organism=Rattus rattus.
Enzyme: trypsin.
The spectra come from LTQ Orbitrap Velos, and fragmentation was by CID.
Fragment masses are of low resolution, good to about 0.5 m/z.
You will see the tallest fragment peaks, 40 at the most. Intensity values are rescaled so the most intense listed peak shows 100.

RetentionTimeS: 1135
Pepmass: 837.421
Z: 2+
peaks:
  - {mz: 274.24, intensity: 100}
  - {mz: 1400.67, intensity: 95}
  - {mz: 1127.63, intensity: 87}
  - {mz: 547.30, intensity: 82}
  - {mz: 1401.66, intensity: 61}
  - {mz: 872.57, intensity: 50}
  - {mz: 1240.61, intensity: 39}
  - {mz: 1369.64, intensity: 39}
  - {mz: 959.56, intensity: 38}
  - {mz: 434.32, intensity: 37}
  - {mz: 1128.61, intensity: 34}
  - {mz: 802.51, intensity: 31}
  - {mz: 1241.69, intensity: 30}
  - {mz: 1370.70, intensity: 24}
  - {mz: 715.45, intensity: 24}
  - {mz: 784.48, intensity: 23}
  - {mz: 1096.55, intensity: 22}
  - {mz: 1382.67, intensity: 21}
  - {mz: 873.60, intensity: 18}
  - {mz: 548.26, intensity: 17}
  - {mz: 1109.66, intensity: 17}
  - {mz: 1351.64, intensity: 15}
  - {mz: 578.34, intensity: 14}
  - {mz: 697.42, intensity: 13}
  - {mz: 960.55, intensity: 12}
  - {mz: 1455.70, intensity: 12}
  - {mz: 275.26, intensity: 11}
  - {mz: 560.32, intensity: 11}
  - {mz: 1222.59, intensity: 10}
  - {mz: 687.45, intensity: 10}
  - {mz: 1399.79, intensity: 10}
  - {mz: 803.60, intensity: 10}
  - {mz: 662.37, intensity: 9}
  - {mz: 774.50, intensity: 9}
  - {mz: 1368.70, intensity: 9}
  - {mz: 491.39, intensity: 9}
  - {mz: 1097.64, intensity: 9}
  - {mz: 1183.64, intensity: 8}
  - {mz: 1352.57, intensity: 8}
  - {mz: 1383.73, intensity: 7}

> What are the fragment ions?
274.24: y2; 1400.67: b11; 1127.63: b8; 547.30: y5; 1401.66: b11 13C; 872.57: y8; 1240.61: y12; 959.56: y9; 434.32: b1; 1128.61: b8 13C; 802.51: b5; 1241.69: y12 13C; 715.45: b4; 784.48: b5-H2O; 1096.55: y10; 1382.67: b11-H2O; 873.60: y8 13C; 548.26: y5 13C; 1109.66: b8-H2O; 578.34: b3; 697.42: b4-H2O; 960.55: y9 13C; 560.32: b3-H2O; 1222.59: y12-H2O; 687.45: a4; 803.60: b5 13C; 662.37: y6; 774.50: a5; 491.39: b2; 1097.64: y10 13C; 1183.64: y11

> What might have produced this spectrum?
(itraq8)-EGSHSPLDSADVR
Confidence: 0.99

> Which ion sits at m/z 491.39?
The ion at m/z 491.39 is b2, corresponding to the first 2 residues (EG), charge 1+.

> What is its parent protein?
G-protein-signaling modulator 1 (Gpsm1, Q9R080, Rattus norvegicus), residues 465 to 477.

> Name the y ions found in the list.
y2, y5, y6, y8, y9, y10, y11 and y12.

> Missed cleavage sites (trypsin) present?
It has none.